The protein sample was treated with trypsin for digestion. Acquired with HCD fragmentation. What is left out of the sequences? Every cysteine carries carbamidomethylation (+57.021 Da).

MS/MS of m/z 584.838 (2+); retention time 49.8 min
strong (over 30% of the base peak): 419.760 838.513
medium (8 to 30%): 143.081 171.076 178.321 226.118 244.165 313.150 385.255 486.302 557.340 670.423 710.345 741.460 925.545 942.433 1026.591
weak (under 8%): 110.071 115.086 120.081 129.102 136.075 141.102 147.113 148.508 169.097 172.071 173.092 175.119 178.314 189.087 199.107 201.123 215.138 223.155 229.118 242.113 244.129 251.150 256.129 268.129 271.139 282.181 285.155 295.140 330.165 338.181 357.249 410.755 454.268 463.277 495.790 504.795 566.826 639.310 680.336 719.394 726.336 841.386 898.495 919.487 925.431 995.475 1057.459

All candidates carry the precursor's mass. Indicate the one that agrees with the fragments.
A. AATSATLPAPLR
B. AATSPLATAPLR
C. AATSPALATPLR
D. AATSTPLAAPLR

C, i.e. AATSPALATPLR.

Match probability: 99%
Annotated peaks: {"175.119": "y1", "385.255": "y3", "486.302": "y4", "557.340": "y5", "670.423": "y6", "741.460": "y7", "838.513": "y8", "419.760": "y8++", "925.545": "y9", "463.277": "y9++", "1026.591": "y10", "143.081": "b2", "244.129": "b3", "410.755": "y8-H2O++", "454.268": "y9-H2O++", "504.795": "y10-H2O++", "226.118": "b3-H2O", "313.150": "b4-H2O", "115.086": "a2", "141.102": "int PA-CO", "169.097": "int PA", "171.076": "int TS-H2O", "173.092": "int AT", "189.087": "int TS", "199.107": "int TP", "256.129": "int SPA", "282.181": "int PAL"}
Looks chimeric with: LDTMASDVYR (2+, m/z 585.78): b2 229.118, b3 330.165, y2 338.181, y5 639.310, y6 710.345, y7 841.386, y8 942.433, y9 1057.459